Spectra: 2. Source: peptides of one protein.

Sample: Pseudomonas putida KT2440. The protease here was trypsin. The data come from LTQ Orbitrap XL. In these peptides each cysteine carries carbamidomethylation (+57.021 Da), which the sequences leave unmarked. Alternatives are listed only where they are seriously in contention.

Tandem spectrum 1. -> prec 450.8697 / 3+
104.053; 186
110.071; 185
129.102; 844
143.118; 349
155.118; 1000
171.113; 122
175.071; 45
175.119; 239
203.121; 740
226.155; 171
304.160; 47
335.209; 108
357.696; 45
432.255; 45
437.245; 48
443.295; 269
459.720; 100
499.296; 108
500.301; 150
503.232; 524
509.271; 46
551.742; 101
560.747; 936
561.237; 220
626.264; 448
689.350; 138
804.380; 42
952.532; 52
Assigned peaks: y1 = 175.119, y2 = 304.160, y3 = 432.255, y5 = 689.350, y6 = 804.380, y7++ = 459.720, y8++ = 503.232, y9++ = 560.747, y10++ = 626.264, y9-H2O++ = 551.742, a2 = 203.121, imm. M = 104.053
Matches: {"VMDSNDQEKER": "almost certain, 99%"}

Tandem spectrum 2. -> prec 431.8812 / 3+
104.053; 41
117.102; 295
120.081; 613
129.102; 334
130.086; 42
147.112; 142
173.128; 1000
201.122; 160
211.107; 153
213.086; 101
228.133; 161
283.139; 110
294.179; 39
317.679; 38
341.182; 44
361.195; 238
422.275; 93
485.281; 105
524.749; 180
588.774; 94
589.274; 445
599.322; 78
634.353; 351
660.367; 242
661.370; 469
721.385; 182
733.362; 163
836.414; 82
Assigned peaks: y1 = 147.112, y2 = 294.179, y3 = 422.275, y5 = 634.353, y5++ = 317.679, y6 = 721.385, y6++ = 361.195, y7 = 836.414, b2 = 228.133, y1-H2O = 129.102, y1-NH3 = 130.086, y9-H2O++ = 524.749, y10-H2O++ = 588.774, y10-NH3++ = 589.274, b2-NH3 = 211.107, internal PD = 213.086, internal PDK = 341.182, imm. F = 120.081
Matches: {"VQETDSPDKFK": "almost certain, 99%"}

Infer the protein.
Large ribosomal subunit assembly factor BipA (typA, Q88CY5).

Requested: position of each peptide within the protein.
VMDSNDQEKER (42-52), VQETDSPDKFK (347-357).

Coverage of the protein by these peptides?
22 of 606 residues covered (4%).